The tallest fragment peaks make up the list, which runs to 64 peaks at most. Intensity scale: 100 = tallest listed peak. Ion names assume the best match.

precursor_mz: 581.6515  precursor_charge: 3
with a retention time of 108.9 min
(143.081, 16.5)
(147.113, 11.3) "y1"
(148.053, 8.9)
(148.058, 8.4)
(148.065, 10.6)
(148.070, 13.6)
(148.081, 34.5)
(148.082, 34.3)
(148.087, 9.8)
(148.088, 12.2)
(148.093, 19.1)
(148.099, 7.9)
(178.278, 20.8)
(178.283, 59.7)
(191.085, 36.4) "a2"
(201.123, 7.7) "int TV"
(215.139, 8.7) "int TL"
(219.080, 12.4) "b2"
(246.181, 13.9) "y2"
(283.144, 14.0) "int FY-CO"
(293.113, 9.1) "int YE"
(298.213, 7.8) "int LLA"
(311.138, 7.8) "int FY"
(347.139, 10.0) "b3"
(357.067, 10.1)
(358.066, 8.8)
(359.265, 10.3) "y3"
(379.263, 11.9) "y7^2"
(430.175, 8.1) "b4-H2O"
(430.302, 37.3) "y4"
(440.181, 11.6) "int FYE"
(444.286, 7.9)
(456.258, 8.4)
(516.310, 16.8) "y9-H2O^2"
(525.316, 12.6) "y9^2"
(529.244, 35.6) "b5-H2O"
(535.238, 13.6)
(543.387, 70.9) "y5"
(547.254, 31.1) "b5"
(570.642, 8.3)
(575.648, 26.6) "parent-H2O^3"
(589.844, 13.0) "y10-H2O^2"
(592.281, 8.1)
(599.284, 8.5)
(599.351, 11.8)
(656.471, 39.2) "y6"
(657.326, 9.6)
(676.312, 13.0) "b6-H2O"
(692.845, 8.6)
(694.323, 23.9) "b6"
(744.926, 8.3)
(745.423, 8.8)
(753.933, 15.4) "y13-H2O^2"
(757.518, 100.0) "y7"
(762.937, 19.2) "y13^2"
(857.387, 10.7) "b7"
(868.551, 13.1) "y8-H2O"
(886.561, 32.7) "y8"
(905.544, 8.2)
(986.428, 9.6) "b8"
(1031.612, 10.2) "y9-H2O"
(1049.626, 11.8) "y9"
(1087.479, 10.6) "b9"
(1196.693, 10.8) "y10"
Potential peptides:
* SMQTVFYETLLALVK (prob. 99%)
Elemental formula: C81H131N17O23S
Calculated mass: 1741.9324 Da
Share of listed intensity explained: 66%
Cleavages seen: 12 of 14
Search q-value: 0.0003
Species: Bacillus subtilis
Measured neutral mass: 1741.933 Da

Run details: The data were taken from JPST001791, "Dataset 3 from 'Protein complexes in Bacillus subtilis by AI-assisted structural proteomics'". Sampled organism(s): Bacillus subtilis subsp. subtilis str. 168. Recorded for this sample: strain: 168; material: cells, soluble proteome; treatment: in-cell crosslinking with DSSO; extract: crosslinked peptides enriched by cation exchange and size exclusion chromatography. Digestion was done with trypsin. Mass spectrometer used: Orbitrap Fusion Lumos.